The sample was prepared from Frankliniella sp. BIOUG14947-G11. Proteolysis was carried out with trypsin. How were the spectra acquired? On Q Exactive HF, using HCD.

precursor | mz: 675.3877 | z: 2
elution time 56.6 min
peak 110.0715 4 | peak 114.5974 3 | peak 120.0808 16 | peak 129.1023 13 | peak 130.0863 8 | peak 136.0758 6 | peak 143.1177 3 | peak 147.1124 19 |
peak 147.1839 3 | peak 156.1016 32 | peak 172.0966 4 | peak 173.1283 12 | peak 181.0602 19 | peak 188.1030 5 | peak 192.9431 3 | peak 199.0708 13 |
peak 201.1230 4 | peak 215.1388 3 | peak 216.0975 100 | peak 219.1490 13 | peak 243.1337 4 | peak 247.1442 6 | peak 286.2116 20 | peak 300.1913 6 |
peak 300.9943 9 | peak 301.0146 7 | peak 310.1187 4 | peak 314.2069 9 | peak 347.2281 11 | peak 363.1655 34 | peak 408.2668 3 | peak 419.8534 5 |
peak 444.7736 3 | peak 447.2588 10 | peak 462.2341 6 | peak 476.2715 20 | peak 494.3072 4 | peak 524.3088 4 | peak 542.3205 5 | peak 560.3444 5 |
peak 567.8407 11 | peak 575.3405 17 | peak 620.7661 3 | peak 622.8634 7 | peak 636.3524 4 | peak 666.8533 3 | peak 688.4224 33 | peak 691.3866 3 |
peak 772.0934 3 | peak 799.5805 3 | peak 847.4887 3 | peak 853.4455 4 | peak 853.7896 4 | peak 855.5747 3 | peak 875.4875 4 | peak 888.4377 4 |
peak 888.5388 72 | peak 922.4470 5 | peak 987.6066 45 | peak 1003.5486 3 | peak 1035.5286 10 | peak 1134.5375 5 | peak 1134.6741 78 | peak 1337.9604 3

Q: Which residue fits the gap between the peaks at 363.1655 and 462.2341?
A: For a gap of 99.0686, the match is valine (V), with residue mass 99.0684.

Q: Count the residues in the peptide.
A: A total of 11 residues.

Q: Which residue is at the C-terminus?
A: The residue is lysine (K).

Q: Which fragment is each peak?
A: 147.1124 (y1), 347.2281 (y3), 476.2715 (y4), 575.3405 (y5), 688.4224 (y6), 888.5388 (y7), 444.7736 (y7^2+), 987.6066 (y8), 494.3072 (y8^2+), 1134.6741 (y9), 567.8407 (y9^2+), 216.0975 (b2), 363.1655 (b3), 462.2341 (b4), 1003.5486 (b8), 129.1023 (y1-H2O), 130.0863 (y1-NH3), 622.8634 (y10-H2O^2+), 199.0708 (b2-NH3), 188.1030 (a2), 173.1283 (int. SI-CO), 201.1230 (int. SI), 219.1490 (int. FV-CO), 247.1442 (int. FV), 286.2116 (int. K(lac)L-CO), 300.1913 (int. VK(lac)), 314.2069 (int. K(lac)L), 447.2588 (int. FVK(lac)), 542.3205 (int. K(lac)LVE), 560.3444 (int. FVK(lac)L), 120.0808 (immonium F)

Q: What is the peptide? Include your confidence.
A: SQFVK(lac)LVESIK, probability 90%

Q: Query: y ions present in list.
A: y1, y3, y4, y5, y6, y7, y8 and y9.

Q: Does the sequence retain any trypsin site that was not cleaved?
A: Missed sites: 0.